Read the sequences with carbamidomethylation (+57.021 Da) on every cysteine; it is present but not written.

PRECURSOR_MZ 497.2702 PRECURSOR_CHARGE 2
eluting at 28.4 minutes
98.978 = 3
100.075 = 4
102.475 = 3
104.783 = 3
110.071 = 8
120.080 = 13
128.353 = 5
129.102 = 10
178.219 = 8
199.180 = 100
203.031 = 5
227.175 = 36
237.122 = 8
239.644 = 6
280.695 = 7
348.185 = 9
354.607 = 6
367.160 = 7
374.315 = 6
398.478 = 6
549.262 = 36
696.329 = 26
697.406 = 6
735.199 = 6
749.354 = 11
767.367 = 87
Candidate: IIAFGGSNSK, high
Modified residues: none
Molecular formula: C44H72N12O14
Explained intensity: 77%
Bond coverage: 4 of 9
Measured neutral mass: 992.526 Da
Stretches of unproven order: G5-S7, N8-K10
Ion assignments: y3 = 348.185 | y6 = 549.262 | y7 = 696.329 | y8 = 767.367 | b2 = 227.175 | y1-H2O = 129.102 | y8-H2O = 749.354 | a2 = 199.180 | imm. F = 120.080

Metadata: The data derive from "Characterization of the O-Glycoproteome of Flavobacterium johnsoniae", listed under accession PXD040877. The sample originates from Flavobacterium johnsoniae UW101. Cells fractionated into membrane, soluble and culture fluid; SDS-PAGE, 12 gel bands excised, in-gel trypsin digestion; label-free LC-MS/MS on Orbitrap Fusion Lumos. Recorded for this sample: strain: UW101; extract: SDS-PAGE gel bands, trypsin digest. Proteins were proteolysed with trypsin. Instrument of acquisition: Orbitrap Fusion Lumos.